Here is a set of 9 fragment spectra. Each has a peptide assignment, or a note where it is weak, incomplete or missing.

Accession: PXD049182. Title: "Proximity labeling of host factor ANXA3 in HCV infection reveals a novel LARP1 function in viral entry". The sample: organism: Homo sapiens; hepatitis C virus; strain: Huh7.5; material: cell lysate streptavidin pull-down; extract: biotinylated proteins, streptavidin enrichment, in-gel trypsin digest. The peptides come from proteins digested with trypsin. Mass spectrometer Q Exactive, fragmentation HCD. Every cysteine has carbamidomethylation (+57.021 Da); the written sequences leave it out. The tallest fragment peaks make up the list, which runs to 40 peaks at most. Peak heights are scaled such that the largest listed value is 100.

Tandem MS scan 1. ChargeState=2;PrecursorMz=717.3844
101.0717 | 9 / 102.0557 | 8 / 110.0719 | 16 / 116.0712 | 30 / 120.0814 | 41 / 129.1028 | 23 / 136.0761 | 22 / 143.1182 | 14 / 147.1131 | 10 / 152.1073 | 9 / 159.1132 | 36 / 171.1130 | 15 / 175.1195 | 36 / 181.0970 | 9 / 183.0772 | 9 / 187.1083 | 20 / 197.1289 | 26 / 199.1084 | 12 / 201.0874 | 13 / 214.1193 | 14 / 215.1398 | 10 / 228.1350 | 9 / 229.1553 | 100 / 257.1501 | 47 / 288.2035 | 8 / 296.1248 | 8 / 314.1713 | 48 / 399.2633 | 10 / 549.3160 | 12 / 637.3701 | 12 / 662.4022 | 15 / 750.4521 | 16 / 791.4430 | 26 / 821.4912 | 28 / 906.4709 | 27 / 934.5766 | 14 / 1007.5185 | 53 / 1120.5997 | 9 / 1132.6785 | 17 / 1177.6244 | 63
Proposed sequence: LE[+14.0157]GLTDEINFLR - 90%
Modifications: methylation on E2; Molecular formula: C64H104N16O21
Interpreted peaks:
- E immonium, 102.0557
- F immonium, 120.0814
- GL-CO internal, 143.1182
- GL internal, 171.1130
- y1, 175.1195
- E[+14.0157]G-H2O internal, 183.0772
- LT-H2O internal, 197.1289
- E[+14.0157]G internal, 201.0874
- LT internal, 215.1398
- IN internal, 228.1350
- a2, 229.1553
- b2, 257.1501
- y2, 288.2035
- b3, 314.1713
- y4, 549.3160
- y5, 662.4022
- y6, 791.4430
- y7, 906.4709
- y8, 1007.5185
- y9, 1120.5997
- y10, 1177.6244

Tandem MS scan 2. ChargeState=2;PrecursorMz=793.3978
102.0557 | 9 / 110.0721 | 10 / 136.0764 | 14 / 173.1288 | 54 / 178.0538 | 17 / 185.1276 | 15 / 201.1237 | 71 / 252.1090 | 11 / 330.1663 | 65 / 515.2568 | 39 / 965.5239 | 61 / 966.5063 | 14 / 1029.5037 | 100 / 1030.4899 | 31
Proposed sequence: SLELNPNNSTAM[+15.9949]LR[+10.0083] - 75%
Interpreted peaks:
- E immonium, 102.0557
- a2, 173.1288
- y1, 185.1276
- b2, 201.1237
- b3, 330.1663
- y9++, 515.2568
- y9, 1029.5037

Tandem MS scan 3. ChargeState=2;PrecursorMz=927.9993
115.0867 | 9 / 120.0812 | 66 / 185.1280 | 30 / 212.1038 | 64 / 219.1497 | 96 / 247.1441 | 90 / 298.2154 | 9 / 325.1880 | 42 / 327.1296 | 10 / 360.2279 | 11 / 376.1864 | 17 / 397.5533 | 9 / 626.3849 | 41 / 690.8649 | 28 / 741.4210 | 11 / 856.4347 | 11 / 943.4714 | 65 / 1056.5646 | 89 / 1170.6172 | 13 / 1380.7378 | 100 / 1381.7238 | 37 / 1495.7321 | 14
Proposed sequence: VFLDPNILSDDGTVALR[+10.0083] - 99%
Modifications: a heavy SILAC label on R17; Molecular formula: C76[13C]6H133N17[15N]4O27
Interpreted peaks:
- F immonium, 120.0812
- y1, 185.1280
- PN internal, 212.1038
- a2, 219.1497
- b2, 247.1441
- y2, 298.2154
- PNI internal, 325.1880
- DPN internal, 327.1296
- b3, 360.2279
- FLD internal, 376.1864
- y6, 626.3849
- y13++, 690.8649
- y7, 741.4210
- y8, 856.4347
- y9, 943.4714
- y10, 1056.5646
- y13, 1380.7378

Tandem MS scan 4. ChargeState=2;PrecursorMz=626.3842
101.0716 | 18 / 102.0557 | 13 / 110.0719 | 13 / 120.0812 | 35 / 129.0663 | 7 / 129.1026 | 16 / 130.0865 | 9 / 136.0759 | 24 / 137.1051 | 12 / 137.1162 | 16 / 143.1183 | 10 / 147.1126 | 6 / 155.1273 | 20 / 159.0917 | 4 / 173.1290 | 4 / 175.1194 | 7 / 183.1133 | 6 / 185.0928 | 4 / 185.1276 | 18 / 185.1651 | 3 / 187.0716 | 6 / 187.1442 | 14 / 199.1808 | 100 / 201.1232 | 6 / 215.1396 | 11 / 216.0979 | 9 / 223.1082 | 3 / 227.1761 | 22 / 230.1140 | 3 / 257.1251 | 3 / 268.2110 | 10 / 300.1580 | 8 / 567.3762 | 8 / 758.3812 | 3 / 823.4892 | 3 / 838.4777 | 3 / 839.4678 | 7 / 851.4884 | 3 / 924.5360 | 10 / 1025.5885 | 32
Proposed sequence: LITTQQWLIK[+8.0142] - 99%
Modifications: a heavy SILAC label on K10; Molecular formula: C53[13C]6H98N12[15N]2O15
Interpreted peaks:
- Q immonium, 101.0716
- y1-H2O, 137.1162
- y1, 155.1273
- W immonium, 159.0917
- IT-CO internal, 187.1442
- a2, 199.1808
- IT internal, 215.1396
- b2, 227.1761
- TQ internal, 230.1140
- QQ internal, 257.1251
- y2, 268.2110
- y4, 567.3762
- y6, 823.4892
- y7, 924.5360
- y8, 1025.5885

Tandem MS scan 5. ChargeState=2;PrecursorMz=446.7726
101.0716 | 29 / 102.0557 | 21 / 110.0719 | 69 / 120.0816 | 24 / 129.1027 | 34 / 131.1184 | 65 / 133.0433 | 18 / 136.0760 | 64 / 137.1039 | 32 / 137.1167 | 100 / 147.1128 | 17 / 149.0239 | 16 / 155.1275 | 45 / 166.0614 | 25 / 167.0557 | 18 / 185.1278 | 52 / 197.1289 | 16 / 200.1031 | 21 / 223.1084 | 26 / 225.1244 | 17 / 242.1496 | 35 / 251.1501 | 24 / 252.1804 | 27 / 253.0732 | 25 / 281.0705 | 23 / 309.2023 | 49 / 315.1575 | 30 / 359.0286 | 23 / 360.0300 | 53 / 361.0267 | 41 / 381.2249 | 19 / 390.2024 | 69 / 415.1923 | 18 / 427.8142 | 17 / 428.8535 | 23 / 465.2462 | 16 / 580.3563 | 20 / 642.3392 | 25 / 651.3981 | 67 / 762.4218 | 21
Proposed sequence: LQATAVGPK[+8.0142] - 99%
Modifications: a heavy SILAC label on K9; Molecular formula: C33[13C]6H69N9[15N]2O12
Interpreted peaks:
- Q immonium, 101.0716
- y1-H2O, 137.1167
- y1, 155.1275
- b2-NH3, 225.1244
- b2, 242.1496
- y2, 252.1804
- y3, 309.2023
- y8-H2O++, 381.2249
- y6, 580.3563
- y7, 651.3981
- y8-NH3, 762.4218

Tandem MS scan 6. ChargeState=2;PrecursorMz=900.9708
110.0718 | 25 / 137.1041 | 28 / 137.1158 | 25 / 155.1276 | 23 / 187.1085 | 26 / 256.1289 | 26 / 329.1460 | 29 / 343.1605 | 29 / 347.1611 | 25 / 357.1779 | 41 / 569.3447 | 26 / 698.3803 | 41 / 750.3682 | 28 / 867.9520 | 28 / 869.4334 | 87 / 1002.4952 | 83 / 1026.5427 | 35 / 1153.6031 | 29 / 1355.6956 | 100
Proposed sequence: VSSTATTQDVIETLAEK[+8.0142] - 90%
Modifications: a heavy SILAC label on K17; Molecular formula: C69[13C]6H129N17[15N]2O31
Interpreted peaks:
- y1-H2O, 137.1158
- y1, 155.1276
- b2, 187.1085
- b3-H2O, 256.1289
- QDV internal, 343.1605
- b4-H2O, 357.1779
- y5, 569.3447
- y6, 698.3803
- y10, 1153.6031
- y12, 1355.6956

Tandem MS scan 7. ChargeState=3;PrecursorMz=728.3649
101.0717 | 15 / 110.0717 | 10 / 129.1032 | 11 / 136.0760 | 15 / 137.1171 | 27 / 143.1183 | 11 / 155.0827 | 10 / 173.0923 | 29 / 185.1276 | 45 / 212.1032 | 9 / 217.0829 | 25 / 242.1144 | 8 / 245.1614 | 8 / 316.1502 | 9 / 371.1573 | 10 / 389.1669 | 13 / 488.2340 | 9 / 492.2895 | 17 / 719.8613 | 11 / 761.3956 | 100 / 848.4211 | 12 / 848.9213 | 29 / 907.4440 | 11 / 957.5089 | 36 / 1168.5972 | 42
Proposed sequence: ATSEVPGSQASPNPVPGDGLHR[+10.0083] - 90%
Modifications: a heavy SILAC label on R22; Molecular formula: C85[13C]6H145N25[15N]4O33
Interpreted peaks:
- Q immonium, 101.0717
- H immonium, 110.0717
- b2-H2O, 155.0827
- b2, 173.0923
- y1, 185.1276
- PN internal, 212.1032
- SE internal, 217.0829
- b3-H2O, 242.1144
- SEV internal, 316.1502
- b4-H2O, 371.1573
- b4, 389.1669
- b5, 488.2340
- y4, 492.2895
- y7, 761.3956
- y17++, 848.4211
- y9, 957.5089
- y11, 1168.5972

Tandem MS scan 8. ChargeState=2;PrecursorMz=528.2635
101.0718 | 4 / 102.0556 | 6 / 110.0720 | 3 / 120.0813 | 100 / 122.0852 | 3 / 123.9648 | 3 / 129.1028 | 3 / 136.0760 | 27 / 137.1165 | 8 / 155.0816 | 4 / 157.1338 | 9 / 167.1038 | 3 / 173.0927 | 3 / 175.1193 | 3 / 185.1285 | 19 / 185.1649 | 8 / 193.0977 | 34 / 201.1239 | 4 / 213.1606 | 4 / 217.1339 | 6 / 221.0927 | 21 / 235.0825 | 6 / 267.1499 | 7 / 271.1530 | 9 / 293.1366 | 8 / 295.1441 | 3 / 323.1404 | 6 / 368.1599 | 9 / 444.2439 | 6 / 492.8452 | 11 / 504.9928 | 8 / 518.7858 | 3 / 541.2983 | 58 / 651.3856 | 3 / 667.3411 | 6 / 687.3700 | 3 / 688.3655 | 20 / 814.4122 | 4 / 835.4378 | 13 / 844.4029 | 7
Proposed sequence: GYFFPTSAR[+10.0083] - 99%
Modifications: a heavy SILAC label on R9; Molecular formula: C44[13C]6H68N8[15N]4O13
Interpreted peaks:
- F immonium, 120.0813
- Y immonium, 136.0760
- y1, 185.1285
- a2, 193.0977
- b2, 221.0927
- FF-CO internal, 267.1499
- y5++, 271.1530
- FF internal, 295.1441
- b3, 368.1599
- y4, 444.2439
- y5, 541.2983
- y6, 688.3655
- y7, 835.4378

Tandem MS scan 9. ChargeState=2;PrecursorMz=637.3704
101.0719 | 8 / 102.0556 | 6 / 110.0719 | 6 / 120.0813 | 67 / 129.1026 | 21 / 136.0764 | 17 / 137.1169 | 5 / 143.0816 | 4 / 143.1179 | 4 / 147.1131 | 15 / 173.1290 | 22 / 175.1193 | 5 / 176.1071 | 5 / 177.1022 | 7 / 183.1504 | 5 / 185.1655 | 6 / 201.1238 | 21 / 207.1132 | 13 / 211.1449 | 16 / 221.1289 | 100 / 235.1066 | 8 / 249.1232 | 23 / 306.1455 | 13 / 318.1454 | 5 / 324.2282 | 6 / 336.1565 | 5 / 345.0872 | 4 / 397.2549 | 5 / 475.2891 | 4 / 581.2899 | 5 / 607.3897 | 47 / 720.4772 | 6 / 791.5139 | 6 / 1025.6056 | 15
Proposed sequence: TFSFAIPLIEK[+8.0142] - 99%
Modifications: a heavy SILAC label on K11; Molecular formula: C56[13C]6H96N10[15N]2O16
Interpreted peaks:
- E immonium, 102.0556
- F immonium, 120.0813
- y1-H2O, 137.1169
- IP-CO internal, 183.1504
- FS-CO internal, 207.1132
- IP internal, 211.1449
- a2, 221.1289
- FS internal, 235.1066
- b2, 249.1232
- SFA internal, 306.1455
- b3-H2O, 318.1454
- IPL internal, 324.2282
- b3, 336.1565
- y3, 397.2549
- y5, 607.3897
- y6, 720.4772
- y7, 791.5139
- y9, 1025.6056